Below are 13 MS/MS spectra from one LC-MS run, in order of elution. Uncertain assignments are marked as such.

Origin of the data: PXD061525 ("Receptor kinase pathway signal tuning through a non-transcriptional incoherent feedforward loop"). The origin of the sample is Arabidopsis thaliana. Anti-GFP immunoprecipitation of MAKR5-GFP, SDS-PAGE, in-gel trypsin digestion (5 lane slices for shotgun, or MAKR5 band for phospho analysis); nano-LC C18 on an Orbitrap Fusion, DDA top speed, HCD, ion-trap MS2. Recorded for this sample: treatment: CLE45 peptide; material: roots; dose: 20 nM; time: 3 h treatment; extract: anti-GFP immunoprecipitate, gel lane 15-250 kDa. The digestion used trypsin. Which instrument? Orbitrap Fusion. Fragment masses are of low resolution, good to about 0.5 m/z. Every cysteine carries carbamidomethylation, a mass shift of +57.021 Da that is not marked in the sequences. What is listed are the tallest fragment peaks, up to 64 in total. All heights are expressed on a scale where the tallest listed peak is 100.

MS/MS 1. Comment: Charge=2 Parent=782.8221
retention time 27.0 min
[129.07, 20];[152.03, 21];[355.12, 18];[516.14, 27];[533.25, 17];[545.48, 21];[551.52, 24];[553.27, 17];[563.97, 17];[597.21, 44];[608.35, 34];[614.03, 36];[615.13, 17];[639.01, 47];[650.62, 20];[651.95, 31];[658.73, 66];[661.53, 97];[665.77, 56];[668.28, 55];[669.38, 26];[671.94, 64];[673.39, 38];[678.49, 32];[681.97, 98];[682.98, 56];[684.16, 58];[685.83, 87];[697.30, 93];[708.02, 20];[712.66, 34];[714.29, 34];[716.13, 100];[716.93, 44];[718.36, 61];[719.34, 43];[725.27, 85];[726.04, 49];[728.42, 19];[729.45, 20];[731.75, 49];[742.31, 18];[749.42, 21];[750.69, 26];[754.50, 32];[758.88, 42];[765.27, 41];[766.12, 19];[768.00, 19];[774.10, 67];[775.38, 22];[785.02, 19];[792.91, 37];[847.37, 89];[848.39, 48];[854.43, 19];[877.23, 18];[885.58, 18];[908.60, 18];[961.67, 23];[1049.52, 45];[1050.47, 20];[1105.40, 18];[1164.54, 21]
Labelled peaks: 847.37 (y10), 1049.52 (y12), 1164.54 (y13), 725.27 (y15^2), 516.14 (b4), 718.36 (b6), 775.38 (b7), 1105.40 (b10), 553.27 (b10^2), 774.10 (prec-H2O^2), 848.39 (y10 13C), 1050.47 (y12 13C)
Call: DREDSDGSWGGGGGGR
Match confidence: 90%
Alternatives: none in contention

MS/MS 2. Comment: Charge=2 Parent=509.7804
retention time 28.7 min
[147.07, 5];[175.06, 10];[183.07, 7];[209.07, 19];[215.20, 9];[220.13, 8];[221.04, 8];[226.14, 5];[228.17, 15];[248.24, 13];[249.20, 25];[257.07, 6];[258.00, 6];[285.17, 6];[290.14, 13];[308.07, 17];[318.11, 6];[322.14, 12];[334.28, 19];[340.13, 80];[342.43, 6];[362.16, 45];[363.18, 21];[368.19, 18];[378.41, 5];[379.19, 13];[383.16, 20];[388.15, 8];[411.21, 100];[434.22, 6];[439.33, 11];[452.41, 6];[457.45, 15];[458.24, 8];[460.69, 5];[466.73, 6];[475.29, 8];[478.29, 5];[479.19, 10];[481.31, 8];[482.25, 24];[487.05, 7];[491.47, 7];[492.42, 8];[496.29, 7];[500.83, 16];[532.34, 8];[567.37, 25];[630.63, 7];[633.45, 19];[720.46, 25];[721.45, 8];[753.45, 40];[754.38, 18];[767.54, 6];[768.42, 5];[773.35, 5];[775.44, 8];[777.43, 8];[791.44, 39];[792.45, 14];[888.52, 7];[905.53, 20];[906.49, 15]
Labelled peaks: 147.07 (y1), 248.24 (y2), 362.16 (y4), 475.29 (y5), 532.34 (y6), 633.45 (y7), 720.46 (y8), 791.44 (y9), 905.53 (y10), 228.17 (b2), 888.52 (y10-NH3), 368.19 (b4-H2O), 753.45 (b9-H2O), 500.83 (prec-H2O^2), 721.45 (y8 13C), 792.45 (y9 13C)
Call: INASTGIGGTK
Match confidence: 99%
Alternatives: none in contention

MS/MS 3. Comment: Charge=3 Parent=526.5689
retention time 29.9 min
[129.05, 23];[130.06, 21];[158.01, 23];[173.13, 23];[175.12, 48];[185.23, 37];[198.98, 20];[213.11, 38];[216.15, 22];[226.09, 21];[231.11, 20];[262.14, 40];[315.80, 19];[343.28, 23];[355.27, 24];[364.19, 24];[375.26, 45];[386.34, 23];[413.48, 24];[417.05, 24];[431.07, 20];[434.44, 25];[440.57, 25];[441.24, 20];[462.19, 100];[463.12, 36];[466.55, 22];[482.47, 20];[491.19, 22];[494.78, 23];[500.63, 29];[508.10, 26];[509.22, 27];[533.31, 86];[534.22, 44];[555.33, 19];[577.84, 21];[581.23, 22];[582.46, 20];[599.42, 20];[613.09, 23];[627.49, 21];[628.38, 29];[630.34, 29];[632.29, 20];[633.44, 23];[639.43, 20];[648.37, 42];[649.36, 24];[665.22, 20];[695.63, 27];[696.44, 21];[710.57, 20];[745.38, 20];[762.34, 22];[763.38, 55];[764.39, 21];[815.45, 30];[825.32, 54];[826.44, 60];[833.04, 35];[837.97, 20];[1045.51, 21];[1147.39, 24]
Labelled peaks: 175.12 (y1), 262.14 (y2), 375.26 (y3), 462.19 (y4), 533.31 (y5), 648.37 (y6), 763.38 (y7), 213.11 (b2), 815.45 (b8), 1045.51 (b10), 630.34 (y6-H2O), 745.38 (y7-H2O), 185.23 (a2), 463.12 (y4 13C), 764.39 (y7 13C)
Call: IVAEDDGDDDASISR
Match confidence: 99%
Alternatives: none in contention

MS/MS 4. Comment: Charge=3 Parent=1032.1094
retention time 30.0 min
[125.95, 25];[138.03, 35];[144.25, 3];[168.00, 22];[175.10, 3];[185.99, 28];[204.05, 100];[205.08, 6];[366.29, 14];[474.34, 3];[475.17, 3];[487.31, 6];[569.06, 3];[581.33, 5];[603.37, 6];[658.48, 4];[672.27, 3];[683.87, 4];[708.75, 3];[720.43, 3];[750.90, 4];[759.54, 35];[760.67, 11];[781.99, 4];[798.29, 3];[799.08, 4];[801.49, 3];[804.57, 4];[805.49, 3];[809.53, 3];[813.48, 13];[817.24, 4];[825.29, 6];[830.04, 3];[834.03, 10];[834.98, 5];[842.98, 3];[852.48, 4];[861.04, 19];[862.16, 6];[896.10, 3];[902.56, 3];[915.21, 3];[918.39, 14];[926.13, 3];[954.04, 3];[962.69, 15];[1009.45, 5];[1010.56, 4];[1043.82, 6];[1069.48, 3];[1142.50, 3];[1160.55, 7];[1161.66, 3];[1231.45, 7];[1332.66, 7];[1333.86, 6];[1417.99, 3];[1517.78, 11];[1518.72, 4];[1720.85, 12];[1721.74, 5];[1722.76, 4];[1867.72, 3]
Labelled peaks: 138.03 (y2^2), 954.04 (y18^2), 759.54 (b15^2), 817.24 (b16^2), 918.39 (b18^2), 798.29 (y7-H2O), 801.49 (b7-NH3), 750.90 (b15-H2O^2), 1009.45 (b20-H2O^2), 1160.55 (a11), 861.04 (y16^2 or b17^2), 1720.85 (b17 or y16)
Call: TFADLNRSPADGEGSDSDEANEYYTGGQK
Match confidence: 60%
Alternatives: none in contention

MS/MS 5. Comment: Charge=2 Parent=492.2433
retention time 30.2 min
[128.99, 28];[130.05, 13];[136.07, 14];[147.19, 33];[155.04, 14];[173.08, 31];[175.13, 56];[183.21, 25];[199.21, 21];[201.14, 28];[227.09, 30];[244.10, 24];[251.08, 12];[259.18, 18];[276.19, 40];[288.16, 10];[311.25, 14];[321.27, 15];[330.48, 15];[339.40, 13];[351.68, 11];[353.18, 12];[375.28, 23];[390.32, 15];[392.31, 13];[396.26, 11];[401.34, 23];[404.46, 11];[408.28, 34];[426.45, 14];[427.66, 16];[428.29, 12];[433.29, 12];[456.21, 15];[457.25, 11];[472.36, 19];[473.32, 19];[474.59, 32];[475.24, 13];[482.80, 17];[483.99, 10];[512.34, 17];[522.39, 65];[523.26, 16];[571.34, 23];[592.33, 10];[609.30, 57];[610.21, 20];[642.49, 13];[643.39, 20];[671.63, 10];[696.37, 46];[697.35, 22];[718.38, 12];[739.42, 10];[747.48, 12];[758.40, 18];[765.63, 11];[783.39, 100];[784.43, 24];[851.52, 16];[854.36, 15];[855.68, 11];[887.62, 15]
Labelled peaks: 175.13 (y1), 276.19 (y2), 375.28 (y3), 522.39 (y4), 696.37 (y6), 783.39 (y7), 392.31 (y7^2), 854.36 (y8), 201.14 (b2), 288.16 (b3), 259.18 (y2-NH3), 592.33 (y5-NH3), 173.08 (a2), 609.30 (y5 or b6), 523.26 (y4 13C), 697.35 (y6 13C), 784.43 (y7 13C)
Call: EASSSFVTR
Match confidence: 99%
Alternatives: none in contention

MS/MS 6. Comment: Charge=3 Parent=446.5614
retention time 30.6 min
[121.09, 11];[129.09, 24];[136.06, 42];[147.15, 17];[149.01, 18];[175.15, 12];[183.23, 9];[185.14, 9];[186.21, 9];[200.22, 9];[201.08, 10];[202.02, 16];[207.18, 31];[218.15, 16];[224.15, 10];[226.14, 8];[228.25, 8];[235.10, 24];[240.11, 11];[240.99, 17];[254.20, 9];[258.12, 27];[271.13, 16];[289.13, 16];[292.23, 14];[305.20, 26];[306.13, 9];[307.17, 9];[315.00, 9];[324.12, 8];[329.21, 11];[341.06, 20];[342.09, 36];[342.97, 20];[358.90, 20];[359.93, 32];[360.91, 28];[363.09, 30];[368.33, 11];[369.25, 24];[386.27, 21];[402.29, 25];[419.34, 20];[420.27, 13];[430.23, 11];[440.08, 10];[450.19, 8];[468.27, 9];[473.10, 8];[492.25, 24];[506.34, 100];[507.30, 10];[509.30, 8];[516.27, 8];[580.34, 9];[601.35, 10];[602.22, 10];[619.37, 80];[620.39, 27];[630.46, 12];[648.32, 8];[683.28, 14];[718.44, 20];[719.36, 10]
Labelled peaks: 147.15 (y1), 218.15 (y2), 305.20 (y3), 419.34 (y4), 506.34 (y5), 619.37 (y6), 718.44 (y7), 359.93 (y7^2), 235.10 (b2), 363.09 (b3), 492.25 (b4), 129.09 (y1-H2O), 200.22 (y2-H2O), 207.18 (a2), 136.06 (immonium Y), 507.30 (y5 13C)
Call: AYQEQVLSNSAK
Match confidence: 99%
Alternatives: none in contention

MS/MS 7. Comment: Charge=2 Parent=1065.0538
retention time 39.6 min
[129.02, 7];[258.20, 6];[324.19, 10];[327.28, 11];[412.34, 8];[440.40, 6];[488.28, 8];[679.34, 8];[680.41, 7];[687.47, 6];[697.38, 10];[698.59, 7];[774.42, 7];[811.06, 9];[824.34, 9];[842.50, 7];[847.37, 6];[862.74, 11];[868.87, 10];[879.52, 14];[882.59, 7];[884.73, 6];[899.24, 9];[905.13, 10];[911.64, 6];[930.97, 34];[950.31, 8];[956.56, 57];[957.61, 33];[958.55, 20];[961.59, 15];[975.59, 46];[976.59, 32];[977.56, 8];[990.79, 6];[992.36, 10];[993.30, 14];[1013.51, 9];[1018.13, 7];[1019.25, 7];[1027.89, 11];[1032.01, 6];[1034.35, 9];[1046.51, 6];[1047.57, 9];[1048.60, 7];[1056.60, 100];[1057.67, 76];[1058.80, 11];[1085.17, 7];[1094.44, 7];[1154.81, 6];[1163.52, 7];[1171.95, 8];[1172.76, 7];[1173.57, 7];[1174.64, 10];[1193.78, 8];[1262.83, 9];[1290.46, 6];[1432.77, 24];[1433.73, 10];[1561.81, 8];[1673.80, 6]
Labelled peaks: 879.52 (y8), 1561.81 (y14), 327.28 (b3), 440.40 (b4), 697.38 (b6), 129.02 (y1-H2O), 258.20 (y2-H2O), 488.28 (y4-NH3), 975.59 (y9-NH3), 412.34 (a4), 1432.77 (y13 or b13-H2O), 976.59 (y9-NH3 13C)
Call: KVVIQEPVEDLAESSQTEK
Match confidence: 90%
Alternatives: none in contention

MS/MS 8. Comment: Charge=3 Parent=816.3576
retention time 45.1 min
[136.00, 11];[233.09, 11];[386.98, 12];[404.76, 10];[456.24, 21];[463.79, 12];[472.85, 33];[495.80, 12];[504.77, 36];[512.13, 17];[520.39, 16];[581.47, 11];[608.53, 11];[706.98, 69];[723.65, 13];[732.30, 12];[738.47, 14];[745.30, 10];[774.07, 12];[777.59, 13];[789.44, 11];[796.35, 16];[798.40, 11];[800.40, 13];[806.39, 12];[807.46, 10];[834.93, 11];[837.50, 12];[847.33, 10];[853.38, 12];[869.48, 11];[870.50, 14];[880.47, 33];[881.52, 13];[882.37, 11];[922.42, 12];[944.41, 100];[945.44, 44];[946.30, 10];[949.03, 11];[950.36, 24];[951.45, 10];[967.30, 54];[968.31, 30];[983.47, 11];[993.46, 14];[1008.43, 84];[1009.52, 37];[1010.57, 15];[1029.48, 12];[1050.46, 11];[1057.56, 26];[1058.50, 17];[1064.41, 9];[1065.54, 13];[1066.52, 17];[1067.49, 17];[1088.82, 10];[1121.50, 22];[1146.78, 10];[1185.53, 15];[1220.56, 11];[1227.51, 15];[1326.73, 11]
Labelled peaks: 520.39 (y4), 796.35 (y6), 456.24 (y7^2), 1008.43 (y8), 504.77 (y8^2), 1121.50 (y9), 1220.56 (y10), 738.47 (b6), 853.38 (b7), 967.30 (b8), 1064.41 (b9), 1227.51 (b10), 950.36 (b8-NH3), 951.45 (b8-NH3 13C), 968.31 (b8 13C), 1009.52 (y8 13C)
Call: YLQMSDDNPYVIPDM[Oxidation]EPTM[Oxidation]R
Match confidence: 99%
Alternatives: none in contention

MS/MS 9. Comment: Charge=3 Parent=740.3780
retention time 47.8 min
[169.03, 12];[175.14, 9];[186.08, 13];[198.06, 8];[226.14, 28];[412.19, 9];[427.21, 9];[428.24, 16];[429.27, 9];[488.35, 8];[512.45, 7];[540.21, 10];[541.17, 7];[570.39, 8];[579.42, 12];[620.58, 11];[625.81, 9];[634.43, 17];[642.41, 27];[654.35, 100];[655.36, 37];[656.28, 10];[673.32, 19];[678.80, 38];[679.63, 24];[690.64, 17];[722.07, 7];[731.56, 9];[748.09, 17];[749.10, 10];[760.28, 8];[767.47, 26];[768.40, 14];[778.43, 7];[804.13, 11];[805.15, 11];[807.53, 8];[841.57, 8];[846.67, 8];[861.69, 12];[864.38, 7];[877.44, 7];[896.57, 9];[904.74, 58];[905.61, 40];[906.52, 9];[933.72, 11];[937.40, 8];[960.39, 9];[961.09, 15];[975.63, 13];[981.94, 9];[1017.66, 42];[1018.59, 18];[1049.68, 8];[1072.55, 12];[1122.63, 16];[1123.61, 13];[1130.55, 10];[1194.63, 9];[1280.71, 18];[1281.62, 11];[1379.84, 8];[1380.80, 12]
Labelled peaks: 175.14 (y1), 428.24 (y4), 654.35 (y6), 767.47 (y7), 975.63 (y9), 488.35 (y9^2), 1122.63 (y10), 1280.71 (y12), 1379.84 (y13), 690.64 (y13^2), 748.09 (y14^2), 861.69 (y16^2), 1017.66 (y19^2), 678.80 (y19^3), 186.08 (b2), 896.57 (b17^2), 1072.55 (y20-H2O^2), 169.03 (b2-NH3), 540.21 (y5-NH3 or b11-H2O^2), 904.74 (y17^2 or y8), 655.36 (y6 13C), 768.40 (y7 13C), 1123.61 (y10 13C), 1281.62 (y12 13C)
Call: GQPQSNIDVSAFAHLPEGPVR
Match confidence: 99%
Alternatives: none in contention

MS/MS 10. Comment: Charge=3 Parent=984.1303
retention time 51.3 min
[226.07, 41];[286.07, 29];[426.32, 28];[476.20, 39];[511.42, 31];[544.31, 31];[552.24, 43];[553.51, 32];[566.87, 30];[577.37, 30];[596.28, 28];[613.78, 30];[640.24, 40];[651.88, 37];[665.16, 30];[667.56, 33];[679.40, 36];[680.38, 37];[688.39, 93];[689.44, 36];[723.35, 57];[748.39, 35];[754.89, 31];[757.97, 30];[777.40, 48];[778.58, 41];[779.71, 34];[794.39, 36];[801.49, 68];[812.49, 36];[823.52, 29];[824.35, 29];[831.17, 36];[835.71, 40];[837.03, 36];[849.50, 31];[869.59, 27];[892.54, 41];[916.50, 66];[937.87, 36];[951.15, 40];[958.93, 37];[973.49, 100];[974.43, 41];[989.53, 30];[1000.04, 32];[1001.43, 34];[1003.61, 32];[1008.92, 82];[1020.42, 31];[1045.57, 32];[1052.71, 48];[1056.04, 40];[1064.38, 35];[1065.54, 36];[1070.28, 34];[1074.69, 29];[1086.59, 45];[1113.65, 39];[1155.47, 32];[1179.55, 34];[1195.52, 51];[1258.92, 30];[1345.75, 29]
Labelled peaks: 476.20 (y4), 688.39 (y6), 801.49 (y7), 916.50 (y8), 973.49 (y9), 1086.59 (y10), 892.54 (y16^2), 1070.28 (y20^2), 665.16 (b5), 812.49 (b6), 869.59 (b7), 989.53 (b17^2), 689.44 (y6 13C), 974.43 (y9 13C)
Call: LYEQMFGPNSPQTLEELGDIPDAETR
Match confidence: 90%
Alternatives: none in contention

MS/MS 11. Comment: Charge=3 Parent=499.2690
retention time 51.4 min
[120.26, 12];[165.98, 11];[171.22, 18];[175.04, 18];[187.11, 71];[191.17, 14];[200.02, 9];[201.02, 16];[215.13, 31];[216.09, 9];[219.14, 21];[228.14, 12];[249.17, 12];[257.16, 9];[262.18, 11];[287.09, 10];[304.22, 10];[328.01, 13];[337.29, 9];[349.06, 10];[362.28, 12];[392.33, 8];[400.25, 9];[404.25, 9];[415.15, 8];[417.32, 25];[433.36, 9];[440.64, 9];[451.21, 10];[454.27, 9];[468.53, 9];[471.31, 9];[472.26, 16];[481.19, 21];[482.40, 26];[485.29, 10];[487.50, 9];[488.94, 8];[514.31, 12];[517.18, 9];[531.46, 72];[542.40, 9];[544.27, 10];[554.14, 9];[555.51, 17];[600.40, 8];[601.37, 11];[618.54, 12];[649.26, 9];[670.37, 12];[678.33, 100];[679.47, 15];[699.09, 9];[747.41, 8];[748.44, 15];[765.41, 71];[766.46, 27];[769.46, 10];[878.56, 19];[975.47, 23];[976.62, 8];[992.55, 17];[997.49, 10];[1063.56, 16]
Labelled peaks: 175.04 (y1), 304.22 (y2), 417.32 (y3), 678.33 (y5), 765.41 (y6), 878.56 (y7), 992.55 (y8), 1063.56 (y9), 215.13 (b2), 362.28 (b3), 433.36 (b4), 400.25 (y3-NH3), 514.31 (y4-NH3), 975.47 (y8-NH3), 187.11 (a2), 531.46 (b10-H2O^2 or y4), 679.47 (y5 13C), 766.46 (y6 13C), 976.62 (y8-NH3 13C)
Call: TLFAANLSFNIER
Match confidence: 99%
Alternatives: none in contention

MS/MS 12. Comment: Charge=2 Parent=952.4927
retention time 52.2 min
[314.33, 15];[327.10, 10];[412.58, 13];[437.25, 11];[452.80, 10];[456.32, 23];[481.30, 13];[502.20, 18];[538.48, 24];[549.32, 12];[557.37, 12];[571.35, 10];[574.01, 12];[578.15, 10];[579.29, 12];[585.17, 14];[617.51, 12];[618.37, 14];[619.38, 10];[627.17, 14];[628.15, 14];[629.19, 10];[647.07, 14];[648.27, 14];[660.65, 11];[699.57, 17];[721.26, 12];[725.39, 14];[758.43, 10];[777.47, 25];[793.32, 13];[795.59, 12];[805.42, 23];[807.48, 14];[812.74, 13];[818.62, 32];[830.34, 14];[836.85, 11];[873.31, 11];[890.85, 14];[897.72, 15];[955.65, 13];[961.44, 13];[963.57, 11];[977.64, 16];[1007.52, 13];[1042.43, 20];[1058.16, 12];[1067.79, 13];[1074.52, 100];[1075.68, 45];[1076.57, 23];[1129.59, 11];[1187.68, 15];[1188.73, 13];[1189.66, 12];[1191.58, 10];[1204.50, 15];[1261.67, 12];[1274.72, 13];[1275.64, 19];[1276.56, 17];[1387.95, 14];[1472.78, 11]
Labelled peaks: 805.42 (y7), 977.64 (y9), 1074.52 (y10), 1187.68 (y11), 1274.72 (y12), 1387.95 (y13), 830.34 (b8), 1075.68 (y10 13C), 1188.73 (y11 13C)
Call: DSSINLSLPGDGFDVIVR
Match confidence: 90%
Alternatives: none in contention

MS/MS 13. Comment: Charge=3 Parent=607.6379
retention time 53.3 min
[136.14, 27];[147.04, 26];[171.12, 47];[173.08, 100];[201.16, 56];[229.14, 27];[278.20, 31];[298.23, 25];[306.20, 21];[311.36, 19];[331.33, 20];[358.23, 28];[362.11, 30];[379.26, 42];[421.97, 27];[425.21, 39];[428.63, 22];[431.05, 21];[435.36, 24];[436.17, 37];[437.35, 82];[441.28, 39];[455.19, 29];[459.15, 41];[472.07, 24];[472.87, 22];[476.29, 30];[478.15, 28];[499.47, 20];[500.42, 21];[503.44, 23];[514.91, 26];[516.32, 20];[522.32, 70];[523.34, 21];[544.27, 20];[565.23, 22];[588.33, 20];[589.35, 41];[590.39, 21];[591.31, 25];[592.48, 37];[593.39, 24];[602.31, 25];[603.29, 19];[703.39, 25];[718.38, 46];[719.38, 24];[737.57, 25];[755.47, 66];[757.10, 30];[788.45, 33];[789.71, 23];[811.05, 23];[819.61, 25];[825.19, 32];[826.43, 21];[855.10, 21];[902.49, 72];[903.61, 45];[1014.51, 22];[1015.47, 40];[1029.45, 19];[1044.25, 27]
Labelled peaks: 147.04 (y1), 278.20 (y2), 379.26 (y3), 592.48 (y5), 755.47 (y6), 902.49 (y7), 1015.47 (y8), 737.57 (y12^2), 811.05 (y13^2), 201.16 (b2), 499.47 (y8-H2O^2), 788.45 (b7-H2O), 173.08 (a2), 136.14 (immonium Y), 903.61 (y7 13C)
Call: SLFPMETIFYNVTMK
Match confidence: 99%
Alternatives: none in contention